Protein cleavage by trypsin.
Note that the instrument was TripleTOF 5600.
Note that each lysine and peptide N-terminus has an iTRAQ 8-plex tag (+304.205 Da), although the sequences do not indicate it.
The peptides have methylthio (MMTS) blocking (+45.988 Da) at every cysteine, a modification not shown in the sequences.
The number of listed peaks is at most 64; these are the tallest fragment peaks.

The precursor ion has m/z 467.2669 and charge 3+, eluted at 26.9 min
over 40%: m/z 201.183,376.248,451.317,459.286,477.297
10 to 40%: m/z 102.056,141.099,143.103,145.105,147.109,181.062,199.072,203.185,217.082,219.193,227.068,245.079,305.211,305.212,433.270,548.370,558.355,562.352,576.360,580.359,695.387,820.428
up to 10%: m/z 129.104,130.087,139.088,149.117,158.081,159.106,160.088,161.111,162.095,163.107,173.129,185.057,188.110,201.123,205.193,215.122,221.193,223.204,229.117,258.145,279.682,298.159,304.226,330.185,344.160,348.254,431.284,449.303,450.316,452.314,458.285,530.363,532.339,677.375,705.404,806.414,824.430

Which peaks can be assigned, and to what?
102.056 = imm. E; 173.129 = internal-TV-CO; 201.123 = internal-TV; 217.082 = internal-ED-CO; 227.068 = internal-ED-H2O; 229.117 = internal-VE; 245.079 = internal-ED; 305.212 = tag ion; 348.254 = a1+; 376.248 = b1+; 449.303 = a2+; 451.317 = y1+; 459.286 = b2-H2O+; 477.297 = b2+; 548.370 = a3+; 558.355 = b3-H2O+; 562.352 = y2-H2O+; 576.360 = b3+; 580.359 = y2+; 677.375 = y3-H2O+; 695.387 = y3+; 705.404 = b4+; 806.414 = y4-H2O+; 820.428 = b5+; 824.430 = y4+

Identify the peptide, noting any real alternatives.
ATVEDEK
Reliability: 99%

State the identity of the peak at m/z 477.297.
m/z 477.297: b2+, the first 2 residues (AT), charge 1+.

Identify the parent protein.
Heat shock cognate 71 kDa protein (HSPA8, P11142), residues 551 to 557.